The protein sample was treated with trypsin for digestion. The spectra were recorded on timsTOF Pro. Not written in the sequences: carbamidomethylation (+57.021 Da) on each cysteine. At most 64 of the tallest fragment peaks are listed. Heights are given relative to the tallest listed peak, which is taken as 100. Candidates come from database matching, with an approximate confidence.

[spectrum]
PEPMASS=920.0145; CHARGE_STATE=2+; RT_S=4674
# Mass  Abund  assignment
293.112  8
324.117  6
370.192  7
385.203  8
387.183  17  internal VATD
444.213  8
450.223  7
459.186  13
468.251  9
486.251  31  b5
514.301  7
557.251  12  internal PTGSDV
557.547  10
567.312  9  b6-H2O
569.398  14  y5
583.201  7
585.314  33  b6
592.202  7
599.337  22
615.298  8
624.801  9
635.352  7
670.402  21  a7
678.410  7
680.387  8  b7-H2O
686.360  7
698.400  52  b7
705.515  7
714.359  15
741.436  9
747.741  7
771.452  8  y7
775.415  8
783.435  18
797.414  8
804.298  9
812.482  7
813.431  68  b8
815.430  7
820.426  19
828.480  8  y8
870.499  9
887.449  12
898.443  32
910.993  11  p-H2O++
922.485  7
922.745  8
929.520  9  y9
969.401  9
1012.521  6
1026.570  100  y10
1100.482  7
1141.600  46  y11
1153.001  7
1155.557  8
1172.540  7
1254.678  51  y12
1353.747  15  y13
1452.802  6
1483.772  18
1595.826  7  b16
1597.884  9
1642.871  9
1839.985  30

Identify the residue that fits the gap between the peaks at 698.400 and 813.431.
A gap of 115.031 fits aspartate (D), residue mass 115.027.

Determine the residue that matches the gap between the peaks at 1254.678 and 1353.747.
The gap amounts to 99.069; the matching residue is valine (V) at residue mass 99.068.

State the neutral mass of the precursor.
1838.014 Da, obtained as 2 × (m/z − 1.00728).

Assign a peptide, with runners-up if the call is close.
VVATDVLDPTGSDVLIPK
Probability correct: 99%

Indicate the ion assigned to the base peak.
That's y10 at m/z 1026.570, in other words the last 10 residues (PTGSDVLIPK), charge 1+.

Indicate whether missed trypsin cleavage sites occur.
Missed sites: 0.

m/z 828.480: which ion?
mz=828.480; ion=y8; description=the last 8 residues (GSDVLIPK), charge 1+